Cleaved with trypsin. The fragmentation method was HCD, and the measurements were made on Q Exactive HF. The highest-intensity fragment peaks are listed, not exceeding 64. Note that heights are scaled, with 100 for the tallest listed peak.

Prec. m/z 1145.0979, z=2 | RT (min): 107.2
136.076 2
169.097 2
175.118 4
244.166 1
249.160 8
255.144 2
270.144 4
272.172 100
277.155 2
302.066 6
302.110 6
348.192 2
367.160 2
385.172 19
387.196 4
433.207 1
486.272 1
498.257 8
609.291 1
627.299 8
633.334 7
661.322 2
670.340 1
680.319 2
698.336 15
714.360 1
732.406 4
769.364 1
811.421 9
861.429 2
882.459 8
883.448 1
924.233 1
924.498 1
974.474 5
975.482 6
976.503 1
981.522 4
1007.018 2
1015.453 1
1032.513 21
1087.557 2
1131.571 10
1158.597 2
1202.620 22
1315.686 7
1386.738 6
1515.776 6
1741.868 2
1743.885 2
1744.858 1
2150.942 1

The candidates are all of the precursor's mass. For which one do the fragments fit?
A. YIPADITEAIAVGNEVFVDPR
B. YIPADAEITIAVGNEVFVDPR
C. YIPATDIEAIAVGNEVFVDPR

(C)

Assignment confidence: high
Annotated peaks: immonium Y (136.08), internal-PA (169.10), y1 (175.12), a2 (249.16), y2-NH3 (255.14), internal-PAT (270.14), y2 (272.17), b2 (277.16), internal-PATD (385.17), y3 (387.20), y4 (486.27), internal-PATDI (498.26), internal-PATDIE (627.30), y5 (633.33), b6 (661.32), y6 (732.41), y7 (861.43), b9 (974.47), y8 (975.48), y19 2+ (1007.02), y9 (1032.51), b10 (1087.56), y10 (1131.57), b11 (1158.60), y11 (1202.62), y12 (1315.69), y13 (1386.74), y14 (1515.78), y16 (1743.89)